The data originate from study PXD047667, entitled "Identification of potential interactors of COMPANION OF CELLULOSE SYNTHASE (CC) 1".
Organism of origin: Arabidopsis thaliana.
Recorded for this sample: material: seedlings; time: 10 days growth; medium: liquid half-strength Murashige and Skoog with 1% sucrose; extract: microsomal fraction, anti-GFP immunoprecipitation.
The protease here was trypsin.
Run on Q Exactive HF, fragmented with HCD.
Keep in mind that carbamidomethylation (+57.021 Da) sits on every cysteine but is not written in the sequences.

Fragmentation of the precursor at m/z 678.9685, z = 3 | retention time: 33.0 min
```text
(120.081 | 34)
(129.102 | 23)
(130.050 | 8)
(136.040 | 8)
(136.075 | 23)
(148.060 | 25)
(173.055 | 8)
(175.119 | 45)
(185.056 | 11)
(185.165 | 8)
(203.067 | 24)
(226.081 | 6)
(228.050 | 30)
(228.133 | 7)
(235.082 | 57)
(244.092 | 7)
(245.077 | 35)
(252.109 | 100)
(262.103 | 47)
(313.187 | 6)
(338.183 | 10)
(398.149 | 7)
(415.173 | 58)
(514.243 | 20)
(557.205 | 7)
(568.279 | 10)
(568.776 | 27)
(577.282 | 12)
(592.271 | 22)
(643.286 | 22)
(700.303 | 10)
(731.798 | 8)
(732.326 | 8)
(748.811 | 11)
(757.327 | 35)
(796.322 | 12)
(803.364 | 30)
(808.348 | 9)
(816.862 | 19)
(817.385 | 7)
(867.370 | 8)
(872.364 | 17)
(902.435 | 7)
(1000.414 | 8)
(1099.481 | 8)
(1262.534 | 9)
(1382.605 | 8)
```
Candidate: NHYVEGGDAGNRENFINE
Probability correct: 99%
Modifications: none; Chemical formula: C85H123N27O32; Calculated monoisotopic mass: 2033.8827 Da; Precursor mass error: +0.5 ppm; Share of listed intensity explained: 57%; Cleavages seen: 9 of 17; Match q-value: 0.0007; Neutral mass: 2033.884 Da; Cleavage: one end was not made by the enzyme; Order not shown by the fragments: N1-H2, D8-G10, N11-I16
Peak labels:
ion	m/z
y1 +E	148.06
y2 +N	262.10
b2 +NH	252.11
b3 +Y	415.17
b4 +V	514.24
b5 +E	643.29
b6 +G	700.30
b7 +G	757.33
b10 +DAG	1000.41
y1-H2O	130.05
y2-H2O	244.09
y2-NH3	245.08
b2-NH3	235.08
b3-NH3	398.15
b14-NH3^2+	748.81
int GD	173.06
int IN	228.13
imm. F	120.08
imm. Y	136.08